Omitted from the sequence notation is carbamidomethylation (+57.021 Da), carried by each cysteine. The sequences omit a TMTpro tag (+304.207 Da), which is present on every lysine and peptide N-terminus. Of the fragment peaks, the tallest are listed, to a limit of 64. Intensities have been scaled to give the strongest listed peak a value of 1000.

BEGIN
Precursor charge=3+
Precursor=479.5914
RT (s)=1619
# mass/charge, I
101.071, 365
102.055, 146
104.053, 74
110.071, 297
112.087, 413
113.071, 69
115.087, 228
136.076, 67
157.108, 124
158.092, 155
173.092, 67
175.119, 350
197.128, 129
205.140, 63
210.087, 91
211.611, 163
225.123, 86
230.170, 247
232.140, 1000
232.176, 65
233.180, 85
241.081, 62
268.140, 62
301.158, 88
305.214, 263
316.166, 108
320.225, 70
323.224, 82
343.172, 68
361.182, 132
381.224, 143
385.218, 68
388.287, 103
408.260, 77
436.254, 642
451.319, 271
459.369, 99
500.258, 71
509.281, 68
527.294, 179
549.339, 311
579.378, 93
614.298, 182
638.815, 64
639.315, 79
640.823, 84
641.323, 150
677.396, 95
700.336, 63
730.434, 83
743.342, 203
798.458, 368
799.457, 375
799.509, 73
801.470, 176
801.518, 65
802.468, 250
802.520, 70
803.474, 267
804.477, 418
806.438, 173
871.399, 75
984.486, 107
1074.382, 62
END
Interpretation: MLQENREGR [99%]
PTMs: only the fixed ones
Formula: C52[13C]7H102N18[15N]2O19S
Theoretical neutral mass: 1435.7526 Da
Mass error: -0.2 ppm
Share of listed intensity explained: 47%
Bond coverage: 7 of 8
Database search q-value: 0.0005
Protein match: PDZ and LIM domain protein 2 (PDLIM2, Q96JY6)
Measured neutral mass: 1435.752 Da
Peaks accounted for: 232.140 y2; 436.254 b1; 112.087 imm(R-NH3); 101.071 imm(Q); 175.119 y1; 549.339 b2; 305.214 intact tag; 743.342 y6-NH3; 614.298 y5-NH3; 806.438 b4; 158.092 y1-NH3; 102.055 imm(E); 361.182 y3; 157.108 y1-H2O; 316.166 y5^2+; 984.486 y8-NH3; 677.396 b3; 408.260 a1; 871.399 y7-NH3; 104.053 imm(M); 500.258 y4-NH3; 343.172 y3-H2O

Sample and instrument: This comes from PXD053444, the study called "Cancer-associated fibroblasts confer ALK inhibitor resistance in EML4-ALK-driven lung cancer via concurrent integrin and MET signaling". organism=Homo sapiens. Sample details: run type: fraction series; extract: whole proteome (no phospho-enrichment); tmt channels: vehicle (DMSO) or ALK inhibitor (AL1), monoculture or coculture with fibroblasts, 4 replicates each; fraction: 11. enzyme=trypsin. The measurements used Q Exactive as the mass spectrometer and HCD for fragmentation.